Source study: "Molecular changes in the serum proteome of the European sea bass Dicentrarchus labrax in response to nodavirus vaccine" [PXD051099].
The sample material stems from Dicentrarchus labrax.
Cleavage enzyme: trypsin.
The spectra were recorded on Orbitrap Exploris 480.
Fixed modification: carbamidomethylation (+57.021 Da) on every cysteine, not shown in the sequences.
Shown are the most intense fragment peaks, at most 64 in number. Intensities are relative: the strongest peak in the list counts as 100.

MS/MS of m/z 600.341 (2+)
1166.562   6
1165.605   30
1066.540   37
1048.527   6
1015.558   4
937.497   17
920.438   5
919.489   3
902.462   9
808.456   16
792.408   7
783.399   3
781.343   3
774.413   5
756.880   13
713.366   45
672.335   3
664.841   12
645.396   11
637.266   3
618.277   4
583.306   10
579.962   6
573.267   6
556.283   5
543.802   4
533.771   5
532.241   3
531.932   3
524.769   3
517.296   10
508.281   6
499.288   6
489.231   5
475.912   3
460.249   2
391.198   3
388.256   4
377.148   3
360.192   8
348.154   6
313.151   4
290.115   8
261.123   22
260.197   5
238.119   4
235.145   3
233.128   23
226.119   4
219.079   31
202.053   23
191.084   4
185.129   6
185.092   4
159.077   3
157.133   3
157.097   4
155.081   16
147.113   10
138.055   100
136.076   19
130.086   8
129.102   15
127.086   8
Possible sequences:
1) IALQDQLDRK (75%)
Precursor neutral mass: 1198.667 Da
Marked peaks: y1 at 147.11, y6 at 774.41, y7 at 902.46, y8 at 1015.56, y8²⁺ at 508.28, y9²⁺ at 543.80, b2 at 185.13, y1-H2O at 129.10, y1-NH3 at 130.09, a2 at 157.13